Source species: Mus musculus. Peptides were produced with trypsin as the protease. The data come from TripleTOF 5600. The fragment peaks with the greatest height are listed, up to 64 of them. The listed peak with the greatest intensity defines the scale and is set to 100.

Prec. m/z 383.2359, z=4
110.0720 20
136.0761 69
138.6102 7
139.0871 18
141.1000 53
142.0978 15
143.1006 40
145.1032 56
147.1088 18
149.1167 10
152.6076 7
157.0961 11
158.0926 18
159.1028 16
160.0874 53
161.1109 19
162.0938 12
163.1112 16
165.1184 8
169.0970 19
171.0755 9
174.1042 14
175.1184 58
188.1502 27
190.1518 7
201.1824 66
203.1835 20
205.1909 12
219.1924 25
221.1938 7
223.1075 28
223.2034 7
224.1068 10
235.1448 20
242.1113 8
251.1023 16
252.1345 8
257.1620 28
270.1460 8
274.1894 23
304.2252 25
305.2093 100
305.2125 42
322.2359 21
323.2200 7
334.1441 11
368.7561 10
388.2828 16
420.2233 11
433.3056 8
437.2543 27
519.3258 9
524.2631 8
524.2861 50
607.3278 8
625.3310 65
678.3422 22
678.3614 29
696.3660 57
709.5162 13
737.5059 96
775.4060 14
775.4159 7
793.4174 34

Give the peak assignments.
136.0761: Imm-Y; 158.0926: y1-NH3; 175.1184: y1; 252.1345: PAT-H2O internal; 257.1620: y2-NH3; 270.1460: PAT internal; 274.1894: y2; 305.2125: intact tag; 420.2233: y3-NH3; 437.2543: y3; 524.2861: y4; 607.3278: y5-H2O; 625.3310: y5; 678.3614: y6-H2O; 696.3660: y6; 709.5162: a1; 737.5059: b1; 775.4060: y7-H2O; 793.4174: y7

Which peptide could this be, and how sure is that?
[iTRAQ8plex]-K[iTRAQ8plex]PATSYVR - 0.99

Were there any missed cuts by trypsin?
No.

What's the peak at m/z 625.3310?
mz=625.3310; ion=y5; description=the last 5 residues (TSYVR), charge 1+

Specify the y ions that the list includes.
y1, y2, y3, y4, y5, y6 and y7.